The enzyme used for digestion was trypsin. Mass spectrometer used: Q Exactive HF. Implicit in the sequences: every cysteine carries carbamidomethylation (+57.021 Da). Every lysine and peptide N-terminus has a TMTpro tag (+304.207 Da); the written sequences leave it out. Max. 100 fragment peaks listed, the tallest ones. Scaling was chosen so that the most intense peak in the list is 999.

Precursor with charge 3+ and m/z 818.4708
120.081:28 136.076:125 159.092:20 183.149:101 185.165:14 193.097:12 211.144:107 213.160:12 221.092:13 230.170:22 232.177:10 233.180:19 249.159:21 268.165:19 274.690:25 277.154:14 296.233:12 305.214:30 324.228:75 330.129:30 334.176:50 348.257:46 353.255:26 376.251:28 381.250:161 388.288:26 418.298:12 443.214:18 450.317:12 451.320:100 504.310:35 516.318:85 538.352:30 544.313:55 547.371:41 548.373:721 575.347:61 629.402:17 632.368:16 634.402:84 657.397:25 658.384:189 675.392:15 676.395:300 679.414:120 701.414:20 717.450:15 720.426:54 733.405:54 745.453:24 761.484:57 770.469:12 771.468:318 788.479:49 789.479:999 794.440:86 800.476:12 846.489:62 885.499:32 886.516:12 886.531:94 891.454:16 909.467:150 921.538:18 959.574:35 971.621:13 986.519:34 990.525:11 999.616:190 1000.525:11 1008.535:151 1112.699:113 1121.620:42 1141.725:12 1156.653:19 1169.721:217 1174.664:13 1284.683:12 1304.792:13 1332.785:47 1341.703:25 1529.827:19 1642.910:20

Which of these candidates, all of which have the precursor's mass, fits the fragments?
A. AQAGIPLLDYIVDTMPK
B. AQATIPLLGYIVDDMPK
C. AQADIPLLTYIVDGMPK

Which one? B, AQATIPLLGYIVDDMPK.

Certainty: 99%
Marked peaks: y(1) +K = 451.32, y(2) +P = 548.37, y(2)(2+) = 274.69, y(3) +M = 679.41, y(4) +D = 794.44, y(5) +D = 909.47, y(6) +V = 1008.54, y(7) +I = 1121.62, y(8) +Y = 1284.68, y(9) +G = 1341.70, b(1) +A = 376.25, b(2) +Q = 504.31, b(3) +A = 575.35, b(4) +T = 676.40, b(5) +I = 789.48, b(6) +P = 886.53, b(7) +L = 999.62, b(8) +L = 1112.70, b(9) +G = 1169.72, b(10) +Y = 1332.79, y(5)-18 = 891.45, y(6)-18 = 990.53, b(4)-18 = 658.38, b(5)-18 = 771.47, a(1) = 348.26, a(5) = 761.48, a(7) = 971.62, a(9) = 1141.73, a(10) = 1304.79, internal-IP-28 = 183.15, internal-IV-28 = 185.17, internal-GY-28 = 193.10, internal-IP = 211.14, internal-IV = 213.16, internal-GY = 221.09, internal-YI-28 = 249.16, internal-YI = 277.15, internal-IPL = 324.23, internal-VDD = 330.13, internal-LGY = 334.18, internal-PLLG = 381.25, internal-IVDD = 443.21, internal-PLLGY = 544.31, internal-PLLGYI = 657.40, immonium Y = 136.08, cleaved tag = 305.21